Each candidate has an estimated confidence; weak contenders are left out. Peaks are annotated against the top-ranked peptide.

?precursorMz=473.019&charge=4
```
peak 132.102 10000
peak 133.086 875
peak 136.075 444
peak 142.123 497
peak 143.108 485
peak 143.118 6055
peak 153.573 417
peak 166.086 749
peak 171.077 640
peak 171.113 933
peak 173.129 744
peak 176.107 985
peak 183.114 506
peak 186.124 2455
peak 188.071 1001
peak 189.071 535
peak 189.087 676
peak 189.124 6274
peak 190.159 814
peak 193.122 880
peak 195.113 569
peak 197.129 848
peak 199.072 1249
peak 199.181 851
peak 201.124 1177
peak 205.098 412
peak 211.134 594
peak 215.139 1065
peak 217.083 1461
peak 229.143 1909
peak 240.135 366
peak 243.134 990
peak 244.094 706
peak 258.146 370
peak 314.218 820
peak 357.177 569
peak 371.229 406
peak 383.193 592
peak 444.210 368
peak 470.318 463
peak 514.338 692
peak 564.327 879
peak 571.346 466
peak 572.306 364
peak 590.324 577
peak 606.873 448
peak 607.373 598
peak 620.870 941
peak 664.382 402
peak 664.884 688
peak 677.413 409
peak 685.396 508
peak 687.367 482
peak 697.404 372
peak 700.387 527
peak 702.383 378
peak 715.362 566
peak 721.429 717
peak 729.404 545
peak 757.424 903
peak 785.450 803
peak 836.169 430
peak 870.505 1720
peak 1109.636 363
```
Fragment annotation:
132.102: y1+
189.124: y2+
186.124: b2+
870.505: b8+
620.870: b11++
171.113: y2-H2O+
757.424: b7+
564.327: b10++
314.218: b3+
785.450: b14++
514.338: b5+
357.177: internal LNE
677.413: b12++
371.229: internal EIK
444.210: internal SLNE
1109.636: b10-H2O+
Leading candidate: GKKSLNEIKEILSEMGL [confident]
Modifications: none; Calculated monoisotopic mass: 1888.0339 Da; Matched intensity: 43%; Backbone bonds with an ion: 11 of 16; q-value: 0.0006; Protein: DNA-directed RNA polymerase subunit alpha (rpoA, A0A0K2G9L2); Organism: Nitrospira moscoviensis

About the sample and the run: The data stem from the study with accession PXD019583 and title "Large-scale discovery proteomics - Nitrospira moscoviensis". Species of origin: Nitrospira moscoviensis. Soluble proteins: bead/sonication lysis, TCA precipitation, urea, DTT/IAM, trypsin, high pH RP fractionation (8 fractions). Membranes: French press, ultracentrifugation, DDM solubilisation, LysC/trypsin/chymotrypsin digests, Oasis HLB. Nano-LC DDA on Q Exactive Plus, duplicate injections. Experimental condition: strain: M-1; genome: NZ_CP011801.1; material: cells; medium: NOB mineral salts medium with nitrite; setting: membrane bioreactor, steady state; extract: membrane protein fraction (DDM solubilised). Proteolytic enzyme: chymotrypsin.